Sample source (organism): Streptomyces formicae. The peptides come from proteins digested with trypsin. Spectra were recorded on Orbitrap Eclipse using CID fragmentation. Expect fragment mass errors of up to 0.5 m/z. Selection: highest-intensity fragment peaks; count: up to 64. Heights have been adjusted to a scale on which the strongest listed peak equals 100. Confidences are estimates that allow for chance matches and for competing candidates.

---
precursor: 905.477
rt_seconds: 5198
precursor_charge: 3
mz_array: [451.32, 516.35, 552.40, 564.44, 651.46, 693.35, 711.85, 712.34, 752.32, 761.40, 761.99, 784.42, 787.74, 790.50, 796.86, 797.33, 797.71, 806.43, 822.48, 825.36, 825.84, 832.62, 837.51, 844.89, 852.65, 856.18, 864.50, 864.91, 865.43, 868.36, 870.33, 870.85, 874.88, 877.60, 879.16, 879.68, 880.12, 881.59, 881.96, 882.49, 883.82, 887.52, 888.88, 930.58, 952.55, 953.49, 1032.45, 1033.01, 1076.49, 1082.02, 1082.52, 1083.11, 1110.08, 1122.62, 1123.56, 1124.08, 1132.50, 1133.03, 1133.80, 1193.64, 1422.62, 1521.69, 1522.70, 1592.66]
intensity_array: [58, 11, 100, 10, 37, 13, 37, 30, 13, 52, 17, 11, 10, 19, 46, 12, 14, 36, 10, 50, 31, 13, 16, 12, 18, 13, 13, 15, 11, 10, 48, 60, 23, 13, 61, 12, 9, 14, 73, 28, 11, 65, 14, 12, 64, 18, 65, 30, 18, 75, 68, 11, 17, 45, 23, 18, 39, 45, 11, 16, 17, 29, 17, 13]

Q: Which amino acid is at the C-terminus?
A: K, lysine.

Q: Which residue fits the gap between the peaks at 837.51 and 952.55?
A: It works out to 115.04, which fits aspartate (D) (residue mass 115.03).

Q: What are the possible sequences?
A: {"[+304.2071]-DDQGSGTTEQVVAGIDWVTK[+304.2071]": "confident, 99%"}

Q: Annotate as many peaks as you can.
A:
- y1, 451.32
- y2, 552.40
- y3, 651.46
- b11^2, 711.85
- b12^2, 761.40
- b13^2, 796.86
- b14^2, 825.84
- y4, 837.51
- b6, 864.50
- b15^2, 881.96
- b16-H2O^2, 930.58
- y5, 952.55
- y5 iso1, 953.49
- b17^2, 1032.45
- b18^2, 1082.02
- y7, 1122.62
- y7 iso1, 1123.56
- b19^2, 1133.03
- y8, 1193.64
- b11, 1422.62
- b12, 1521.69
- b12 iso1, 1522.70
- b13, 1592.66

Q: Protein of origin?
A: Alkaline serine exoprotease A (KY5_6331, A0A291QHZ8), residues 224 to 243.